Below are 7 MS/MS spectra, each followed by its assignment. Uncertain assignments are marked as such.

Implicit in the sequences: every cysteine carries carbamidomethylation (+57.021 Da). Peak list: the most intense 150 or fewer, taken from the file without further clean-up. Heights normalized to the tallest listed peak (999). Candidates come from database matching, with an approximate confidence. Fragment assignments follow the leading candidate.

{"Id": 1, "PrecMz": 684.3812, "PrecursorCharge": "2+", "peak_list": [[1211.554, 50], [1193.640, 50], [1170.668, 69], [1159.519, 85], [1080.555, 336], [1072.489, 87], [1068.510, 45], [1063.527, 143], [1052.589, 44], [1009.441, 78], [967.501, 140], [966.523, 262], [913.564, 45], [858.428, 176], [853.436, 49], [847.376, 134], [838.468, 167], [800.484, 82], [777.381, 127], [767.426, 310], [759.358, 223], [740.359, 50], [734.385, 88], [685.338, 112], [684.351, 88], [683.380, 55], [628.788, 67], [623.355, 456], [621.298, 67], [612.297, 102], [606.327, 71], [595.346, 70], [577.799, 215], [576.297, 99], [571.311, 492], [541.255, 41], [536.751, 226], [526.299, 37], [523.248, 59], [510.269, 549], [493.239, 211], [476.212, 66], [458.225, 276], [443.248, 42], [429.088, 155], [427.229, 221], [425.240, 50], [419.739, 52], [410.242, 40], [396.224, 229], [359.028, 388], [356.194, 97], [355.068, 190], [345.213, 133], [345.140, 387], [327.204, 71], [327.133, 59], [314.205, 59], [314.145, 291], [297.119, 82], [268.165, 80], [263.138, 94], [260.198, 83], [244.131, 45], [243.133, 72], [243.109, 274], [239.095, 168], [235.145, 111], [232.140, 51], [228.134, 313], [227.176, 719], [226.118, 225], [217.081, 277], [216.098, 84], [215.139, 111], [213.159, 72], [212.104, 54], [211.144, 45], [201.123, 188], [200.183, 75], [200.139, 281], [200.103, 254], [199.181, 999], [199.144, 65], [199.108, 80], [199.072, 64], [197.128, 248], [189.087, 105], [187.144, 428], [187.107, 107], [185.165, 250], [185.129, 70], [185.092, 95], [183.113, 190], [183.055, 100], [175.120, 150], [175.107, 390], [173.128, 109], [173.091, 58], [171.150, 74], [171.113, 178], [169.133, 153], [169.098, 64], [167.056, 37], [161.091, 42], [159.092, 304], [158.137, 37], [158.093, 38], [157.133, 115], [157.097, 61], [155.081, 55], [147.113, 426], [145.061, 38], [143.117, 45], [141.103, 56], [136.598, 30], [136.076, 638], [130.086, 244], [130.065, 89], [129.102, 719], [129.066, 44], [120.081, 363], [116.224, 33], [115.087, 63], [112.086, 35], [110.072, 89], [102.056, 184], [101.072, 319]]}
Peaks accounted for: 175.107 = y2, 227.176 = b2, 314.205 = b3, 443.248 = b4, 571.311 = b5, 767.426 = b7, 838.468 = b8, 966.523 = b9, 1080.555 = b10, 1193.640 = b11, 157.097 = y2-H2O, 425.240 = b4-H2O, 1063.527 = b10-NH3, 199.181 = a2, 268.165 = internal PVA, 314.145 = internal AQN, 327.204 = internal NLV, 345.140 = internal SEQ, 356.194 = internal QNL, 396.224 = internal QPVA, 427.229 = internal AQNL, 458.225 = internal ISEQ, 510.269 = internal PVAQN, 101.072 = immonium Q, 102.056 = immonium E, 200.183 = a2 isotope
Proposed sequence: LISEQPVAQNLVG
Probability: 0.99

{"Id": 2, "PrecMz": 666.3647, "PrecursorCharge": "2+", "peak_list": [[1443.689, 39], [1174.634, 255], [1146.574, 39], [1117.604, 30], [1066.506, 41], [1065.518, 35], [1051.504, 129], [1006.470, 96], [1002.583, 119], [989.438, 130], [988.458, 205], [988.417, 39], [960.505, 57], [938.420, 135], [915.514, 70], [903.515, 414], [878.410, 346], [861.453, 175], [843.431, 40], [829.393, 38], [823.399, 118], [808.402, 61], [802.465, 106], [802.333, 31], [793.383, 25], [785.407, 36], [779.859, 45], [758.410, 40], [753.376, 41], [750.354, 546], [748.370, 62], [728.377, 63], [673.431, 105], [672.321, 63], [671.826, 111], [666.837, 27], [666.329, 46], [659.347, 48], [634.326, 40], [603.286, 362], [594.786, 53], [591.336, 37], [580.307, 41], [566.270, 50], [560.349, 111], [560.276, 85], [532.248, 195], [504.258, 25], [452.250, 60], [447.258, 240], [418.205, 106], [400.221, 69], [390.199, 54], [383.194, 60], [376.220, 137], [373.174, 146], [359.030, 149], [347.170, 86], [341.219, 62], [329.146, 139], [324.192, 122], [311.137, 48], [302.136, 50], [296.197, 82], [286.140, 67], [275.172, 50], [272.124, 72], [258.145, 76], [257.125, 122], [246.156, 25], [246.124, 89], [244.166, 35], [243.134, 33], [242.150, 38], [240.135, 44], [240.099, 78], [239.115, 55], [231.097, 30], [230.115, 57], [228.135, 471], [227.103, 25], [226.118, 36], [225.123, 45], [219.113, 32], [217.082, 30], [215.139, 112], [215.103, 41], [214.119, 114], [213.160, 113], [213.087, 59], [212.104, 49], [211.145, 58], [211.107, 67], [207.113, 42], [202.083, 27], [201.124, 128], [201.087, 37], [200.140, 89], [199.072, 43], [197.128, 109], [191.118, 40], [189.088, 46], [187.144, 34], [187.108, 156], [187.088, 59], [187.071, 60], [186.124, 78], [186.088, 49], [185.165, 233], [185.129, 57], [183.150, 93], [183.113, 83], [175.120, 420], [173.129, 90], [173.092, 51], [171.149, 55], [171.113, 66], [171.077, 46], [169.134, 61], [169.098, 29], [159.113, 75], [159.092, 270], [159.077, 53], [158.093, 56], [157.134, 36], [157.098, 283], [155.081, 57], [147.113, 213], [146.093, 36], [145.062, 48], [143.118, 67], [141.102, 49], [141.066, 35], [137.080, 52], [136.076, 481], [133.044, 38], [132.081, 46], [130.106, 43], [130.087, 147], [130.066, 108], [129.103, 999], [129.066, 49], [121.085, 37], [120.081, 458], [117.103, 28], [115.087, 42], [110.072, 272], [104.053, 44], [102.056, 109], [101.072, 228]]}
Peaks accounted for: 147.113 = y1, 275.172 = y2, 376.220 = y3, 447.258 = y4, 673.431 = y6, 802.465 = y7, 903.515 = y8, 1002.583 = y9, 1117.604 = y10, 1174.634 = y11, 157.098 = b2, 214.119 = b3, 329.146 = b4, 130.087 = y1-NH3, 258.145 = y2-NH3, 311.137 = b4-H2O, 753.376 = b8-H2O, 129.103 = a2, 186.124 = a3, 272.124 = internal VGD, 373.174 = internal GDVT, 101.072 = immonium Q, 102.056 = immonium E, 130.106 = a2 isotope
Proposed sequence: GVGDVTELLATQK as its M+1 isotope
Probability: 0.99

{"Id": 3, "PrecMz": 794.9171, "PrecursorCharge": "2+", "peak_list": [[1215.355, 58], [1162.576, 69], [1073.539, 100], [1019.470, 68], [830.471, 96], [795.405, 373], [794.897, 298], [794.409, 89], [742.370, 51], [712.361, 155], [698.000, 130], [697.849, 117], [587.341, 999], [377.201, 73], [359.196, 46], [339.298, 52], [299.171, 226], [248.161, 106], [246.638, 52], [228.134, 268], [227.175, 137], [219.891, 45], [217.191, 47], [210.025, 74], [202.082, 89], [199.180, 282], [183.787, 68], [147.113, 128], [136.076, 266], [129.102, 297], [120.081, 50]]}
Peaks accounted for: 147.113 = y1, 248.161 = y2, 377.201 = y3, 587.341 = y5, 830.471 = y8, 1073.539 = y11, 227.175 = b2, 129.102 = y1-H2O, 359.196 = y3-H2O, 199.180 = a2, 794.409 = p++, 202.082 = internal NS, 228.134 = internal IN
Proposed sequence: LINSSGGEGSVPLETK as its M+1 isotope
Probability: 0.90

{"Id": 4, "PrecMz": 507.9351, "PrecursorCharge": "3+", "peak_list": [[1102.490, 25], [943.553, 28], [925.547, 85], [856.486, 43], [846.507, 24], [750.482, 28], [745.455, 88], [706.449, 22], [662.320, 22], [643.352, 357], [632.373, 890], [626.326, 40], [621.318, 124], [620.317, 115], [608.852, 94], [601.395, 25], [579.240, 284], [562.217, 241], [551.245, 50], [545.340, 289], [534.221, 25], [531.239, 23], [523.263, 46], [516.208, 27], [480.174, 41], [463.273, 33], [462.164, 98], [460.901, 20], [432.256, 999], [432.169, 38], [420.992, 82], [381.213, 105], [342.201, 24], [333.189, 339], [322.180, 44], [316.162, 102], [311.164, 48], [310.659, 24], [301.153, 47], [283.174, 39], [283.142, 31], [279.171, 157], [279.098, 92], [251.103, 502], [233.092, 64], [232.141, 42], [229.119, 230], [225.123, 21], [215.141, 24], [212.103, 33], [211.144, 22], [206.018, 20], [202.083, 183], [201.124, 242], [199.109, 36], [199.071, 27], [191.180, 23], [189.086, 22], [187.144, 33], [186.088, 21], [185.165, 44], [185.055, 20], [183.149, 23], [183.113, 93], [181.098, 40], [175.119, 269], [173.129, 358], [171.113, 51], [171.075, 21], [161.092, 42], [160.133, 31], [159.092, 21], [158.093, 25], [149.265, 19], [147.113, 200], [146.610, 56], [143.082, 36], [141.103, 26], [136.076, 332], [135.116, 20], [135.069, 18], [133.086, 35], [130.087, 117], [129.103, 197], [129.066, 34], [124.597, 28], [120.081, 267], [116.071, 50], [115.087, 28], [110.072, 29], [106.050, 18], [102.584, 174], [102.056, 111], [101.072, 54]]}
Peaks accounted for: 175.119 = y1, 232.141 = y2, 333.189 = y3, 432.256 = y4, 545.340 = y5, 632.373 = y6, 745.455 = y7, 846.507 = y8, 943.553 = y9, 279.098 = b2, 480.174 = b4, 579.240 = b5, 158.093 = y1-NH3, 316.162 = y3-NH3, 925.547 = y9-H2O, 463.273 = y9-H2O++, 462.164 = b4-H2O, 562.217 = b5-NH3, 251.103 = a2, 551.245 = a5, 171.113 = internal PT-CO, 173.129 = internal IS-CO, 181.098 = internal PT-H2O, 183.113 = internal IS-H2O, 187.144 = internal TI-CO, 199.109 = internal PT, 201.124 = internal IS, 202.083 = internal SN, 215.141 = internal TI, 283.142 = internal SNV-H2O, 301.153 = internal SNV, 136.076 = immonium Y
Proposed sequence: N[Deamidated]YSNVPTISIVTGR
Probability: 0.95

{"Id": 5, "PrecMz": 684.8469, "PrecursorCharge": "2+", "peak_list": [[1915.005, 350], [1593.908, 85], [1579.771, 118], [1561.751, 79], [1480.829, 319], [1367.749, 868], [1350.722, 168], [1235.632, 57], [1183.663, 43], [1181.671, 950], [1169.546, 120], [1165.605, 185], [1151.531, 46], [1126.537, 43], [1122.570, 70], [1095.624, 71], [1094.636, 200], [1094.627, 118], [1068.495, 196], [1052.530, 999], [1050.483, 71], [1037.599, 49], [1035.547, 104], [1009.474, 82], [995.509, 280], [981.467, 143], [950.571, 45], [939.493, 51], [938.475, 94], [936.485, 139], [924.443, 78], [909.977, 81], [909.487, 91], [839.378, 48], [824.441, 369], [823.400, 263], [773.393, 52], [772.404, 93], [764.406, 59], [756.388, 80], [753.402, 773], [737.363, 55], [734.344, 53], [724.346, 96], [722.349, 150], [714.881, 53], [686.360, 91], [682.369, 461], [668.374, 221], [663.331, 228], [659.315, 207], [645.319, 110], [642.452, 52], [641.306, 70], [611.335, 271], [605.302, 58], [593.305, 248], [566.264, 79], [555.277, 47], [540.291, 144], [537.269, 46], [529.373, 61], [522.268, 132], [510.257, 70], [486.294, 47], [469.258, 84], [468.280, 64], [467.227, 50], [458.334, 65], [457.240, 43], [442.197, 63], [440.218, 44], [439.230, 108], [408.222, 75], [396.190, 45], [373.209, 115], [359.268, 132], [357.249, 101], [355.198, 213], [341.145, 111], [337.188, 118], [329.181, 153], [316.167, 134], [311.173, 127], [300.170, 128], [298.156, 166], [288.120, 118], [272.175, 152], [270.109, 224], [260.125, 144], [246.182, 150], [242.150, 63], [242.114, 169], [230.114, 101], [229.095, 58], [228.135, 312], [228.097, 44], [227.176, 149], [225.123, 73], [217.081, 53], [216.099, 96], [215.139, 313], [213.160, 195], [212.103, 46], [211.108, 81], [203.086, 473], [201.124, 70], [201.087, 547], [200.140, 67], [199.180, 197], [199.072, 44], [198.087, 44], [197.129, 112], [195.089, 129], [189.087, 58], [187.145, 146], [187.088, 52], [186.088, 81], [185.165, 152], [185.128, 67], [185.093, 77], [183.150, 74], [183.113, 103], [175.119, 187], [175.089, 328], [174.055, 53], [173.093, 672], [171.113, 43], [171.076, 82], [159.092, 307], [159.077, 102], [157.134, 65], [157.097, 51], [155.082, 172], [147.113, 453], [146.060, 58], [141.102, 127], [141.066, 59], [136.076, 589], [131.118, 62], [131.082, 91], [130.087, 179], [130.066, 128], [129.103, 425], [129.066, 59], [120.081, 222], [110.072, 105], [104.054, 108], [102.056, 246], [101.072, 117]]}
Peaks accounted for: 175.119 = y1, 469.258 = y3, 540.291 = y4, 611.335 = y5, 682.369 = y6, 753.402 = y7, 824.441 = y8, 938.475 = y9, 995.509 = y10, 1052.530 = y11, 1165.605 = y12, 203.086 = b2, 316.167 = b3, 298.156 = b3-H2O, 175.089 = a2, 228.135 = internal LGG, 229.095 = internal GGN, 242.150 = internal ALG, 104.054 = immonium M, 120.081 = immonium F
Proposed sequence: MALGGNAAAAAFFR as its M+1 isotope
Probability: 0.99

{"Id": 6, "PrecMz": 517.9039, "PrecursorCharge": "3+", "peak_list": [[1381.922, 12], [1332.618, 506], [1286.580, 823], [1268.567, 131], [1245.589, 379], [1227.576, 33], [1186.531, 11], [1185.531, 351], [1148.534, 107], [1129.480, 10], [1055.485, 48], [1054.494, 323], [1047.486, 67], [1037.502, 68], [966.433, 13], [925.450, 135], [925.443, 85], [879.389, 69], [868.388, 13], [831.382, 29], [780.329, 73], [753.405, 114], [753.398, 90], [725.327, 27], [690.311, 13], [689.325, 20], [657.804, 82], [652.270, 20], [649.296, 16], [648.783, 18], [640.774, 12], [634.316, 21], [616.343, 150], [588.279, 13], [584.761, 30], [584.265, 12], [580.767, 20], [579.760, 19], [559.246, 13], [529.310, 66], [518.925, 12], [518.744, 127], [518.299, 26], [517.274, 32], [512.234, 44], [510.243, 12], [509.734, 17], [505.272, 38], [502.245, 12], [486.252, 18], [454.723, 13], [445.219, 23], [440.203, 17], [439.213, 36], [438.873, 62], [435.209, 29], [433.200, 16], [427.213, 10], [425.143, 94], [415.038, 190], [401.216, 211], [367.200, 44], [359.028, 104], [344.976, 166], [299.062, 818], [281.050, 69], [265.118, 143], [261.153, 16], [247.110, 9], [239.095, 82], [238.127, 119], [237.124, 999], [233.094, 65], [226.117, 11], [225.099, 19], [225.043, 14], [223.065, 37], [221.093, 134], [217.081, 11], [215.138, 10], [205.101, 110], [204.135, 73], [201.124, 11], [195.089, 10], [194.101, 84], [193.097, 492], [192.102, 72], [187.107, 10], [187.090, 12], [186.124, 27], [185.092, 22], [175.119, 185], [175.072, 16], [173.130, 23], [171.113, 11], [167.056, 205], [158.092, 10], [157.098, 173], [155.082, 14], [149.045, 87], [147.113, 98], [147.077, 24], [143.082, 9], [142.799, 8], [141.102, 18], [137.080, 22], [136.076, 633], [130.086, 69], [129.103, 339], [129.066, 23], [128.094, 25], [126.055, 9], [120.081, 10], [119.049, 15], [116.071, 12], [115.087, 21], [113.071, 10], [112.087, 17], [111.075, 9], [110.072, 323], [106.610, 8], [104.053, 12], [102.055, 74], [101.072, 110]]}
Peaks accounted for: 175.119 = y1, 401.216 = y3, 529.310 = y4, 616.343 = y5, 753.398 = y6, 925.450 = y8, 1054.494 = y9, 1185.531 = y10, 1286.580 = y11, 725.327 = y12++, 265.118 = b2, 158.092 = y1-NH3, 584.265 = y10-H2O++, 584.761 = y10-NH3++, 1268.567 = y11-H2O, 247.110 = b2-H2O, 237.124 = a2, 205.101 = internal TM-CO, 225.099 = internal HS, 233.094 = internal TM, 102.055 = immonium E, 104.053 = immonium M, 110.072 = immonium H, 112.087 = immonium R-NH3, 136.076 = immonium Y, 111.075 = immonium H isotope, 137.080 = immonium Y isotope, 238.127 = a2 isotope, 1186.531 = y10 isotope
Proposed sequence: TYTMEGDHSKPER as its M+1 isotope
Probability: 0.99

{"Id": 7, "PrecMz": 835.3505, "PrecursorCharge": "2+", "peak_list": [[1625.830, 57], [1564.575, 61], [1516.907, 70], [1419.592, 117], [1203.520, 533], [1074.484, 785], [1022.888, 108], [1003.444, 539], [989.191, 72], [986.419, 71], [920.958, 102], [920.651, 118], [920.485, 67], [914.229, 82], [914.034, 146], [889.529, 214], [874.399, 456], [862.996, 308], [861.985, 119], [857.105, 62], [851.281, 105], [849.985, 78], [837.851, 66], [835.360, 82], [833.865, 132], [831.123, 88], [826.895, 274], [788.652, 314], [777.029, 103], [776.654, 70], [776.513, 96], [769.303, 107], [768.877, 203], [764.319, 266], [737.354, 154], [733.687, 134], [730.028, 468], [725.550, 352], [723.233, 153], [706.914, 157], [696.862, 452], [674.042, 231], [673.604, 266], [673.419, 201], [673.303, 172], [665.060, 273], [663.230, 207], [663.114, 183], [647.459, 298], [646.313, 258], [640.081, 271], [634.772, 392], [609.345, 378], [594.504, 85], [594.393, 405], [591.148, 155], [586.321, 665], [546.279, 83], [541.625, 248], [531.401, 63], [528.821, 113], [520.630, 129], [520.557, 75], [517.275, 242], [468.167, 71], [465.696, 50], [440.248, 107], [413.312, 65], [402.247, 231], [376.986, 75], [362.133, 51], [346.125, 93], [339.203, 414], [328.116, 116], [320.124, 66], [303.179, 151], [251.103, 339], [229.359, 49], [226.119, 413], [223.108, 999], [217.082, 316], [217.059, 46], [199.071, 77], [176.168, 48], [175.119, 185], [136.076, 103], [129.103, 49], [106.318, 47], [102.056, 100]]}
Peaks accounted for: -
Proposed sequence: unassigned

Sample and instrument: Sampled organism(s): Trypanosoma brucei. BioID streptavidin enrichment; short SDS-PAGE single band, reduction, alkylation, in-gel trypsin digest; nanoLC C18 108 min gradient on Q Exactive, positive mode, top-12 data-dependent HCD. The protein sample was treated with trypsin for digestion. The instrument was Q Exactive. Multiply charged fragments may be listed at their singly charged m/z, since the data were charge-deconvoluted.